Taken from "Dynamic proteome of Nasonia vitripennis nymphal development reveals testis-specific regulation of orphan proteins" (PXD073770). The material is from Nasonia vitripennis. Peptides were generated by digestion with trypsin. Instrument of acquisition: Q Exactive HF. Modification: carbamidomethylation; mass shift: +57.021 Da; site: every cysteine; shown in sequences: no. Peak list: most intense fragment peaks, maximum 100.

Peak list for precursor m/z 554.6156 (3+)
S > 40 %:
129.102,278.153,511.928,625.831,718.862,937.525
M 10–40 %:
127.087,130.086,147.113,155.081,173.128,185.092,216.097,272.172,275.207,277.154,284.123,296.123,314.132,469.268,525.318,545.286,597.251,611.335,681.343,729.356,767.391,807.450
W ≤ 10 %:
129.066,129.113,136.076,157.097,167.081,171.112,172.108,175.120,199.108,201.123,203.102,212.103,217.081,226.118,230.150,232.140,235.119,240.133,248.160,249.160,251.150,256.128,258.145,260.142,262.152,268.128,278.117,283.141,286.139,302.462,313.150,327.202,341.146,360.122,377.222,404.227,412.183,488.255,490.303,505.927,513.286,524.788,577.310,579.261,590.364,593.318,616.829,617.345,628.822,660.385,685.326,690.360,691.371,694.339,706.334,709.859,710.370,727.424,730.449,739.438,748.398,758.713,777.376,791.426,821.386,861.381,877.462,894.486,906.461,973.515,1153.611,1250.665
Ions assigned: 147.11 = y1 +K, 278.15 = y2 +M, 377.22 = y3 +V, 611.34 = y5 +PH, 739.44 = y6 +K, 937.53 = y8 +PT, 469.27 = y8++, 1153.61 = y10 +SE, 577.31 = y10++, 1250.67 = y11 +P, 625.83 = y11++, 690.36 = y12++ +E, 718.86 = y13++ +G, 767.39 = y14++ +P, 511.93 = y14+++, 129.07 = b2 +AG, 226.12 = b3 +P, 283.14 = b4 +G, 412.18 = b5 +E, 129.10 = y1-H2O, 130.09 = y1-NH3, 260.14 = y2-H2O, 524.79 = y9-H2O++, 616.83 = y11-H2O++, 681.34 = y12-H2O++, 709.86 = y13-H2O++, 212.10 = int GPG, 284.12 = int PGE, 296.12 = int EPS-H2O, 314.13 = int EPS, 327.20 = int PTK, 341.15 = int GPGE, 597.25 = int PGEPSE, 660.39 = int PTKPHV
Proposed peptides:
1. AGPGEPSEPTKPHVMK	0.99
Modifications: none | Molecular formula: C72H116N20O23S | Precursor mass error: +0.4 ppm | Intensity explained: 61% | Backbone bonds with an ion: 11 of 15 | Residues whose order the peaks leave open: A1-G2, S7-E8, P9-T10, P12-H13